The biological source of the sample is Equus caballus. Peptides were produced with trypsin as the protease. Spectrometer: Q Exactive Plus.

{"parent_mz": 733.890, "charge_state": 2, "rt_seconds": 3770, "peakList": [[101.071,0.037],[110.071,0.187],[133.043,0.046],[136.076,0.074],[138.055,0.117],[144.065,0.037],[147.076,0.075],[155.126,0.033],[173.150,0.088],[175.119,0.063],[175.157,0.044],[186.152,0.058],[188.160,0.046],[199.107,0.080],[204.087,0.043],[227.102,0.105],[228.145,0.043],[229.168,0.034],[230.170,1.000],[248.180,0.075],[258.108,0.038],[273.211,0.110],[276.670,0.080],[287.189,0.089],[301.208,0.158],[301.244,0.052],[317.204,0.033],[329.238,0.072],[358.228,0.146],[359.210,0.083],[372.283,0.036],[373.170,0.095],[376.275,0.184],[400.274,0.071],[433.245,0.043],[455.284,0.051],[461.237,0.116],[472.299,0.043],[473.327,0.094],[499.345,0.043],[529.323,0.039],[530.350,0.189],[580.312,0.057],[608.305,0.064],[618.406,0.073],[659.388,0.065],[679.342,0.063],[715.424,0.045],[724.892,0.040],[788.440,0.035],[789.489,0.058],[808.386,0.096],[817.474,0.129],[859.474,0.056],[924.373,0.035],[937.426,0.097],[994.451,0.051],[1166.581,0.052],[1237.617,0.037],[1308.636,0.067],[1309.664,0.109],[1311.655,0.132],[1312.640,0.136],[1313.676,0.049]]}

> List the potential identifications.
[+229.1629]-AC[+57.0215]FAEEGPK[+229.1629], 0.99

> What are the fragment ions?
imm. C(cam)	133.043
tag ion	230.170
a1	273.211
b1	301.208
y1	376.275
a2	433.245
b2	461.237
y2	473.327
y3	530.350
a3	580.312
b3	608.305
y4	659.388
b4	679.342
p-H2O++	724.892
y5	788.440
b5	808.386
y6	859.474
b6	937.426
b7	994.451
y8	1166.581

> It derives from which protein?
Albumin (ALB, P35747), residues 589 to 597.

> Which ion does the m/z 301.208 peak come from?
The m/z 301.208 peak is b1, meaning the first residue (A), charge 1+.